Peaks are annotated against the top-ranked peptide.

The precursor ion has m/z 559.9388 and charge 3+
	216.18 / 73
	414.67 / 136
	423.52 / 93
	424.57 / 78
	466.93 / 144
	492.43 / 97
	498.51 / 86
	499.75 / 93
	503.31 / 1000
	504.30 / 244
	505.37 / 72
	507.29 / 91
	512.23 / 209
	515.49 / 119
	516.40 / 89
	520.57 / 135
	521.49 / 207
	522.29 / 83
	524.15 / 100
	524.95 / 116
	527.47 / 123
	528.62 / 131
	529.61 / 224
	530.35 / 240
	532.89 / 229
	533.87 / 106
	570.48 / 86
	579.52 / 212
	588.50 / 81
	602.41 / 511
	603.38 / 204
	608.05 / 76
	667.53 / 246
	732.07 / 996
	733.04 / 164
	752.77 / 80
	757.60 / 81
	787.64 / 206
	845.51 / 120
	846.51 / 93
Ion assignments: 503.31 [y5]; 602.41 [y6 +V]; 667.53 [y12^2]; 732.07 [y13^2 +E]; 216.18 [b2 +NT]; 530.35 [b4 +EK(cam)]; 588.50 [b10^2]; 512.23 [b4-18]; 579.52 [b10-18^2]; 608.05 [b11-18^2]; 757.60 [b14-18^2]; 504.30 [y5 13C]; 603.38 [y6 13C]
Suggested sequence: NTEK(cam)EGSSWVGGIEK
Est. probability: 0.25
Close rivals: NTEKE(cam)GSSWVGGIEK (prob. 0.15); NTE(cam)KEGSSWVGGIEK (prob. 0.05)
The doubt is over which residue is modified.
Neutral mass: 1676.795 Da

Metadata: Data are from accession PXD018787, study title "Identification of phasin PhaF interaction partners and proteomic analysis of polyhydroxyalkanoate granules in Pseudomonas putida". Source organism: Pseudomonas putida KT2440. Recorded for this sample: strain: KT2440; material: soluble cell lysate, Ni-Sepharose eluate; treatment: His6-PhaF bait pull-down; medium: M63 nitrogen-limited minimal medium with 15 mM sodium octanoate; time: 24 hours; extract: Ni-Sepharose affinity elution. Peptides were generated by digestion with trypsin. How were the spectra acquired? On LTQ Orbitrap Velos, using CID. Low-resolution MS/MS; allow 0.5 m/z on fragment masses.